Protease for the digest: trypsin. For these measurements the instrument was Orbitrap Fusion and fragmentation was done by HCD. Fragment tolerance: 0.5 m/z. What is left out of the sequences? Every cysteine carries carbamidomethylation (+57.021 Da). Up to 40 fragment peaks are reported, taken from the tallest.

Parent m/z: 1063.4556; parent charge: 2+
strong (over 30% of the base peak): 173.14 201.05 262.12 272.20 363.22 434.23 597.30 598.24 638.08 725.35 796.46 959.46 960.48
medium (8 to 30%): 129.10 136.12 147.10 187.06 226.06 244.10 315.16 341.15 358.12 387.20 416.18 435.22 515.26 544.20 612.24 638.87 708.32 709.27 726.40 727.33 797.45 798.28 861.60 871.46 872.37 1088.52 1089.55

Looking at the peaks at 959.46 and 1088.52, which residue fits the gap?
The match is glutamate (E): gap 129.06, residue mass 129.04.

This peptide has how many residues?
18 residues long.

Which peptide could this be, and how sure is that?
* SLADQNDYMEYAQYATDK [0.99]

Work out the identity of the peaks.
[(129.10, "y1-H2O"), (136.12, "Y immonium"), (147.10, "y1"), (173.14, "a2"), (201.05, "b2"), (244.10, "a3 or y2-H2O"), (262.12, "y2"), (272.20, "b3"), (363.22, "y3"), (387.20, "b4"), (416.18, "y4-H2O"), (434.23, "y4"), (435.22, "y4 iso1"), (515.26, "b5"), (597.30, "y5"), (612.24, "b6-NH3"), (708.32, "y6-NH3"), (725.35, "y6"), (796.46, "y7"), (797.45, "y7 iso1"), (861.60, "y14-H2O++"), (959.46, "y8"), (1088.52, "y9")]

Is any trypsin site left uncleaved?
Zero.

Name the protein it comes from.
Tetratricopeptide repeat family protein (NS258_05325, A0A147I7D3, Sphingomonas sanguinis), residues 275 to 292; it is shared, with other genes numbering 2.

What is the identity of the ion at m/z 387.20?
m/z 387.20 represents b4, namely the first 4 residues (SLAD), charge 1+.

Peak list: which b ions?
b2, b3, b4 and b5.